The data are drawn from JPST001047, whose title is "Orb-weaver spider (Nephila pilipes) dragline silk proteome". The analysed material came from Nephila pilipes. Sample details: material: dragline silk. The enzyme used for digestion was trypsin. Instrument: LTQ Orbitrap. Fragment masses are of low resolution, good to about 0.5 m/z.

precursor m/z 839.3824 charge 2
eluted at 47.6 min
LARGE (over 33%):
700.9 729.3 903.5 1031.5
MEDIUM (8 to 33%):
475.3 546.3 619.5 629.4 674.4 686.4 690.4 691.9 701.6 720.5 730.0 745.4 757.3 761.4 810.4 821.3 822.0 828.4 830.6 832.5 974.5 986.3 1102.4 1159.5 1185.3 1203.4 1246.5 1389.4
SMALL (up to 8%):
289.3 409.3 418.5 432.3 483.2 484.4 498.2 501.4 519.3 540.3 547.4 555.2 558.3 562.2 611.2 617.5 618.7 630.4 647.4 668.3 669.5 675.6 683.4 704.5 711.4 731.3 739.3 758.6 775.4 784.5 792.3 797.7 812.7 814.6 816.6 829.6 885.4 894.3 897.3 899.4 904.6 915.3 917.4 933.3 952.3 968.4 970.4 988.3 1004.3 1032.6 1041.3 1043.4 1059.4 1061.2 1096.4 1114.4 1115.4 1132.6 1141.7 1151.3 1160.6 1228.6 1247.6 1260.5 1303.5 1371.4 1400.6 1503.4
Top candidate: GYGPGSGAGAAAAAGSGEGGR
Conf.: 99%
Precursor error: -0.0 ppm; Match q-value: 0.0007; Species: Nephila pilipes
Fragment annotation:
- 289.3: y3
- 432.3: b5
- 475.3: y5
- 501.4: b6-H2O
- 519.3: b6
- 558.3: b7-H2O
- 562.2: y6
- 619.5: y7
- 629.4: b8-H2O
- 630.4: b8-H2O isotope
- 647.4: b8
- 686.4: b9-H2O
- 690.4: y8
- 691.9: y18-H2O++
- 700.9: y18++
- 704.5: b9
- 720.5: y19-H2O++
- 729.3: y19++
- 757.3: b10-H2O
- 761.4: y9
- 775.4: b10
- 814.6: y10-H2O
- 828.4: b11-H2O
- 829.6: b11-H2O isotope
- 830.6: precursor-H2O++
- 832.5: y10
- 885.4: y11-H2O
- 899.4: b12-H2O
- 903.5: y11
- 904.6: y11 isotope
- 917.4: b12
- 970.4: b13-H2O
- 974.5: y12
- 988.3: b13
- 1031.5: y13
- 1032.6: y13 isotope
- 1102.4: y14
- 1141.7: y15-H2O
- 1159.5: y15
- 1160.6: y15 isotope
- 1203.4: b16
- 1228.6: y16-H2O
- 1246.5: y16
- 1247.6: y16 isotope
- 1260.5: b17
- 1303.5: y17
- 1400.6: y18